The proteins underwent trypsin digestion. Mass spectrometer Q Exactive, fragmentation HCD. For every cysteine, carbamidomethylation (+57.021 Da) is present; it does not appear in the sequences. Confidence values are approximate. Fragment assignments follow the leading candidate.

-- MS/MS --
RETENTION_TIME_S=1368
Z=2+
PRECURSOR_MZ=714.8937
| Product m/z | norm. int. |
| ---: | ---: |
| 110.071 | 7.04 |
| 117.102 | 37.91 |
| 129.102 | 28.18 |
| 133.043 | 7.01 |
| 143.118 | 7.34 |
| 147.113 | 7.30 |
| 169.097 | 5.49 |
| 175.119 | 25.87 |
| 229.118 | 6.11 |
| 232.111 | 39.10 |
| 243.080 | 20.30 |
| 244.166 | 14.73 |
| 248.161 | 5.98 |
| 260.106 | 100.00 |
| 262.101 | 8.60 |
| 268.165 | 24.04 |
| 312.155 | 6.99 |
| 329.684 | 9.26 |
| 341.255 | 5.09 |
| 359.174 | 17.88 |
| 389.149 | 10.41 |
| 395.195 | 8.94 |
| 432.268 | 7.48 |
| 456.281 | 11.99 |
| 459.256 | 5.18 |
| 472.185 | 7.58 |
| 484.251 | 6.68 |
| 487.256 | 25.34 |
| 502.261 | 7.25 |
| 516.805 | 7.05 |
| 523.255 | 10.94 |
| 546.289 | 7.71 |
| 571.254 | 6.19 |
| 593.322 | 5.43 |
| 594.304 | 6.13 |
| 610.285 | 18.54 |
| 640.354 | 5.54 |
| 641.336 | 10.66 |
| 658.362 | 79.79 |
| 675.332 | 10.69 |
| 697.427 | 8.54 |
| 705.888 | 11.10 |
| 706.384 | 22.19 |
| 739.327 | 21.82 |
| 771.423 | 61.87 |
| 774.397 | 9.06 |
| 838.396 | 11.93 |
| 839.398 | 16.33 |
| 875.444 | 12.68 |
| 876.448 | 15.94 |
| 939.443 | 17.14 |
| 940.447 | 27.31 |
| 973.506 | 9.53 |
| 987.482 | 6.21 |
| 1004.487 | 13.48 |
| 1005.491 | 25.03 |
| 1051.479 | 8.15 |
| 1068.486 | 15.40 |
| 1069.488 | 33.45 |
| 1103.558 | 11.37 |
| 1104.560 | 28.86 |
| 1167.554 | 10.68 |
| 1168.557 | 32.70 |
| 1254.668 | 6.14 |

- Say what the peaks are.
  175.119 is y(1) +R; 432.268 is y(3) +TR; 658.362 is y(5) +PE; 973.506 is y(8) +SLD; 487.256 is y(8)(2+); 594.304 is y(10)(2+) +VD; 341.255 is b(3) +KLV; 456.281 is b(4) +D; 771.423 is b(7) +SLD; 1254.668 is b(11); 640.354 is y(5)-H2O; 641.336 is y(5)-NH3; 705.888 is precursor-H2O(2+); 706.384 is precursor-NH3(2+); 484.251 is int PETR

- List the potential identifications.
    KLVDSLDPETRR	very strong
Probable co-eluting peptide: VCVETVESGAM[Oxidation]TK, charge 2, m/z 713.83; its peaks: 147.113 is y(1); 248.161 is y(2); 260.106 is b(2); 359.174 is b(3); 395.195 is y(3); 523.255 is y(5); 610.285 is y(6); 739.327 is y(7); 838.396 is y(8); 939.443 is y(9); 1068.486 is y(10); 1167.554 is y(11)